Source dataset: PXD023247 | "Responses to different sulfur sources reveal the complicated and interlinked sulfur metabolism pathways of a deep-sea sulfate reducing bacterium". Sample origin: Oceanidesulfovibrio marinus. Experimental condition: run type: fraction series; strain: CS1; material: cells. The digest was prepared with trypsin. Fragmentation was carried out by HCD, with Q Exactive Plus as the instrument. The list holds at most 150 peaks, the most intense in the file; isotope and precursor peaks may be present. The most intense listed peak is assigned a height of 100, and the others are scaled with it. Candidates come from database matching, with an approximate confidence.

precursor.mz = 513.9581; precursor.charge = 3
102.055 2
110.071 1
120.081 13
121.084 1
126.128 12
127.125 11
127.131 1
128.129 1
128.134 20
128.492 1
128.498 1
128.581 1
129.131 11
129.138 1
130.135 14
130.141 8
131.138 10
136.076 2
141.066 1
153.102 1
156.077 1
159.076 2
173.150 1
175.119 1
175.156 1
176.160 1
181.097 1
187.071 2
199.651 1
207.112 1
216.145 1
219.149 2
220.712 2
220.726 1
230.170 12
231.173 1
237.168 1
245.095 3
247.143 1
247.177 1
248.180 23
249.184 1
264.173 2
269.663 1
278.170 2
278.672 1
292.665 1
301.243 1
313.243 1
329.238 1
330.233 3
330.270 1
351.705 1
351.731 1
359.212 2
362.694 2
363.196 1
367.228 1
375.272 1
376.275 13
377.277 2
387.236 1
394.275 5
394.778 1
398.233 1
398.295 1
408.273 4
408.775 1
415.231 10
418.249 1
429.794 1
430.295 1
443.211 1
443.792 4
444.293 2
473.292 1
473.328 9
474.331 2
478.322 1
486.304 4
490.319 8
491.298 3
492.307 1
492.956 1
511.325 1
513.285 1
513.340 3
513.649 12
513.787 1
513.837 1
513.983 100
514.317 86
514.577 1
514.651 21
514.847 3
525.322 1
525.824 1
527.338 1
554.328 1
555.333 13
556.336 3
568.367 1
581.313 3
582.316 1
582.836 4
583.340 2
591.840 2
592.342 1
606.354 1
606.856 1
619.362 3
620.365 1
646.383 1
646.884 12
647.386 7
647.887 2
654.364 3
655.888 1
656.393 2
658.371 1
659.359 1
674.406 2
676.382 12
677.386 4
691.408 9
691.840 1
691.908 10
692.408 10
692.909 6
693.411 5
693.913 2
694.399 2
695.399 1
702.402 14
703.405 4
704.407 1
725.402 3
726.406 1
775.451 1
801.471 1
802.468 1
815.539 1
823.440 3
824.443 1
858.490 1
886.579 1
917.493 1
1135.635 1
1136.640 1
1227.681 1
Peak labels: y1 +K[+229.1629] at 376.275; y2 +P at 473.328; y2^2 at 237.168; y4^2 +PM[+15.9949] at 359.212; b2 +[+229.1629]-ST at 418.249; b3 +Y at 581.313; b4 +L at 694.399; b5 +E at 823.440; b4-H2O at 676.382; imm. E at 102.055; imm. Y at 136.076; tag ion at 230.170; reporter ion at 126.128; reporter ion at 127.125; reporter ion at 127.131; reporter ion at 128.129; reporter ion at 128.134; reporter ion at 129.131; reporter ion at 129.138; reporter ion at 130.135; reporter ion at 130.141; reporter ion at 131.138; tag ion isotope at 231.173; y1 isotope at 377.277; y2 isotope at 474.331; b3 isotope at 582.316; b4-H2O isotope at 677.386; b4 isotope at 695.399; b5 isotope at 824.443
Top hit: [+229.1629]-STYLEPM[+15.9949]PK[+229.1629] 0.90
PTMs: a TMT 6/10/11-plex tag on the N-terminus, oxidation on M7 and a TMT 6/10/11-plex tag on K9; Molecular formula: C64[13C]8H116N12[15N]2O20S; Theoretical neutral mass: 1538.8420 Da; Backbone bonds with an ion: 6 of 8; Observed mass: 1538.852 Da; Order not fixed by the main ion series: S1-T2, P6-M7